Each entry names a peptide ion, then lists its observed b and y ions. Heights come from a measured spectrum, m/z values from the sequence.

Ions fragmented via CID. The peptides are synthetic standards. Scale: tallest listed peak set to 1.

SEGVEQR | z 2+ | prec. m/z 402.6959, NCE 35
```text
175.119 = 0.03 (y1)
217.082 = 0.39 (b2)
274.103 = 0.06 (b3)
294.659 = 0.01 (y5++)
303.178 = 0.07 (y2)
359.180 = 0.02 (y6++)
373.172 = 0.15 (b4)
432.220 = 0.35 (y3)
502.214 = 0.03 (b5)
531.289 = 0.05 (y4)
588.310 = 1.00 (y5)
630.273 = 0.01 (b6)
```

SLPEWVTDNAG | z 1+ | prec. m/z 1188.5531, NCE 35
```text
576.262 = 0.06 (y6)
613.298 = 0.07 (b5)
712.366 = 0.16 (b6)
762.342 = 0.09 (y7)
813.414 = 0.04 (b7)
928.441 = 0.12 (b8)
988.437 = 1.00 (y9)
1042.484 = 0.18 (b9)
1113.521 = 0.94 (b10)
```

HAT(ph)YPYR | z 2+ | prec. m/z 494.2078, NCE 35
```text
175.119 = 0.09 (y1)
209.103 = 0.73 (b2)
338.182 = 0.03 (y2)
390.117 = 0.21 (b3)
407.152 = 0.03 (b6++)
425.678 = 0.01 (y6++)
435.235 = 0.48 (y3)
553.181 = 0.05 (b4)
598.298 = 1.00 (y4)
650.233 = 0.02 (b5)
779.312 = 0.07 (y5)
813.297 = 0.05 (b6)
850.349 = 0.08 (y6)
```